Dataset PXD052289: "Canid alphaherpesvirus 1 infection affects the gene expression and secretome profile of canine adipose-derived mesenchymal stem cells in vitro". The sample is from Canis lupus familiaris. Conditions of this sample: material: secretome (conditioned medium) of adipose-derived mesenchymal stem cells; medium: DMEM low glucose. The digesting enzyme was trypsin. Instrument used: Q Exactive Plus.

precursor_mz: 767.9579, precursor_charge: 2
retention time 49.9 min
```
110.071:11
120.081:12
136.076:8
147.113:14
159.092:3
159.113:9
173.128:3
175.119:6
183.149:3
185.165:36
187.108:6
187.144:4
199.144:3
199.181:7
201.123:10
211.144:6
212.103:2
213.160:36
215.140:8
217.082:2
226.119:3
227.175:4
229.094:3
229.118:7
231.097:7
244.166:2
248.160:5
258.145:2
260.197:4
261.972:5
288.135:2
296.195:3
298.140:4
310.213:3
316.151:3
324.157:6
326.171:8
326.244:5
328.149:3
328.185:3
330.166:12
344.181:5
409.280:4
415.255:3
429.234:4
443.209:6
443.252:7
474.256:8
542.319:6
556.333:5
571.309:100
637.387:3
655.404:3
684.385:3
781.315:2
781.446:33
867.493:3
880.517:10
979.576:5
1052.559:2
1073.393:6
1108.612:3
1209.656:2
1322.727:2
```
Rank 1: VILTEVVPLPPETK (secure, 99%)
Mods: none | Precursor mass error: -0.4 ppm | Cleavages seen: 11 of 13 | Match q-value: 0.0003 | Source protein: Microtubule-associated protein (MAP4, A0A8C0P3H4) | Position in protein: 550-563 | Taxon: Canis lupus
Peak assignments: 147.113 y1; 183.149 int(PL-CO); 185.165 a2; 187.144 int(LT-CO); 199.144 int(VV); 199.181 int(IL-CO); 201.123 int(EV-CO); 211.144 int(PL); 213.160 b2; 215.140 int(LT); 227.175 int(IL); 229.118 int(EV); 231.097 int(TE); 248.160 y2; 296.195 int(VVP); 310.213 int(VPL); 324.157 int(PPE); 326.171 int(LTE-H2O); 326.244 b3; 328.149 int(PET); 328.185 int(EVV); 330.166 int(TEV); 344.181 int(LTE); 409.280 b4-H2O; 429.234 int(TEVV); 443.252 int(LTEV); 474.256 y4; 556.333 b5; 571.309 y5; 637.387 b6-H2O; 655.404 b6; 684.385 y6; 781.446 y7; 880.517 y8; 979.576 y9; 1108.612 y10